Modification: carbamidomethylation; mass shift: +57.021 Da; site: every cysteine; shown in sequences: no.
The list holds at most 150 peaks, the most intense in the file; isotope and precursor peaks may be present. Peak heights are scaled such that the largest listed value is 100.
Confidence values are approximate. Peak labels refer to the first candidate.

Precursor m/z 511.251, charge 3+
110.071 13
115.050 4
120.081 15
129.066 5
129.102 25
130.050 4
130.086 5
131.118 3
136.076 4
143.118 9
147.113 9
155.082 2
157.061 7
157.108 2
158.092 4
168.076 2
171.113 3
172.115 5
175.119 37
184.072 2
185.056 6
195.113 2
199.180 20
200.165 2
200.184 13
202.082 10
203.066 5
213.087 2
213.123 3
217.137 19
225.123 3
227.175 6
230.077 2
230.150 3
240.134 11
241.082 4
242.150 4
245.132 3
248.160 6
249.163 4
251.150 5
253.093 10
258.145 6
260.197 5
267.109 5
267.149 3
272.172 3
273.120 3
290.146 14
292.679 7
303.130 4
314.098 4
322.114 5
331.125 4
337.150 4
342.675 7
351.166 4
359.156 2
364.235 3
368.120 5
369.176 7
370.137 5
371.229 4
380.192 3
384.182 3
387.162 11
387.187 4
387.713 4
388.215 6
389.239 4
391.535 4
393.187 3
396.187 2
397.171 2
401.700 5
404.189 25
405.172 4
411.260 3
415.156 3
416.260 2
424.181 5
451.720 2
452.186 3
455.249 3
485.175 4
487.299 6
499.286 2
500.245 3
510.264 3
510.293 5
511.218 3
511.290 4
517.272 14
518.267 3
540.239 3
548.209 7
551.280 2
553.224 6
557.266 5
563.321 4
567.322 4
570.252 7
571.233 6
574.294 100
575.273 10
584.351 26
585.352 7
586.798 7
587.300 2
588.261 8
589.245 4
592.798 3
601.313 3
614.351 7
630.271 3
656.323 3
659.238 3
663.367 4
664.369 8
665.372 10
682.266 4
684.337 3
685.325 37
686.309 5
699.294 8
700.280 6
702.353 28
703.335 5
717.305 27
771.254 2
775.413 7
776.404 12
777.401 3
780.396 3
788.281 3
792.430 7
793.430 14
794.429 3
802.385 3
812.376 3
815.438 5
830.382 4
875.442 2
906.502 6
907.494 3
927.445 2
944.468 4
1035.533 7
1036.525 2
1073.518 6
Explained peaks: 175.119 y(1), 290.146 y(2), 404.189 y(3), 517.272 y(4), 574.294 y(5), 702.353 y(6), 815.438 y(7), 1073.518 y(9), 601.313 y(10) 2+, 202.082 b(2), 331.125 b(3), 588.261 b(5), 717.305 b(6), 359.156 b(6) 2+, 830.382 b(7), 157.108 y(1)-H2O, 158.092 y(1)-NH3, 273.120 y(2)-NH3, 387.162 y(3)-NH3, 500.245 y(4)-NH3, 557.266 y(5)-NH3, 684.337 y(6)-H2O, 685.325 y(6)-NH3, 342.675 y(6)-H2O 2+, 927.445 y(8)-NH3, 592.798 y(10)-NH3 2+, 184.072 b(2)-H2O, 185.056 b(2)-NH3, 314.098 b(3)-NH3, 570.252 b(5)-H2O, 571.233 b(5)-NH3, 699.294 b(6)-H2O, 700.280 b(6)-NH3, 812.376 b(7)-H2O, 303.130 a(3), 143.118 internal-GL-CO, 171.113 internal-GL, 230.077 internal-ND, 230.150 internal-EK-CO, 240.134 internal-EK-H2O, 242.150 internal-LQ, 258.145 internal-EK, 369.176 internal-EKE-H2O, 387.187 internal-EKE
Peptide call: SNEKEQ(deam)LQGLNDR
Probability: 0.99
Other candidates: none
Formula: C61H102N20O26; Theoretical neutral mass: 1530.7274 Da; Intensity explained: 45%; Bond coverage: 11 of 12; Organism: Homo sapiens; Measured neutral mass: 1530.731 Da; Residues whose order the peaks leave open: S1-N2

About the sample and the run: The sample derives from Homo sapiens. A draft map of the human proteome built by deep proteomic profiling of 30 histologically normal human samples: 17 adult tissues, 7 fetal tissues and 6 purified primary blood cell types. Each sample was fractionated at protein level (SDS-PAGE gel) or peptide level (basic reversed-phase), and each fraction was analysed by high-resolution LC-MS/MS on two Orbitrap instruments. Recorded for this sample: clinical group: histologically normal; time: adult; material: spinal cord; extract: basic reversed-phase peptide fractionation; method: basic reversed-phase fractionation, LTQ Orbitrap Elite; fraction: 12. Protein cleavage by trypsin. Fragmentation technique: HCD.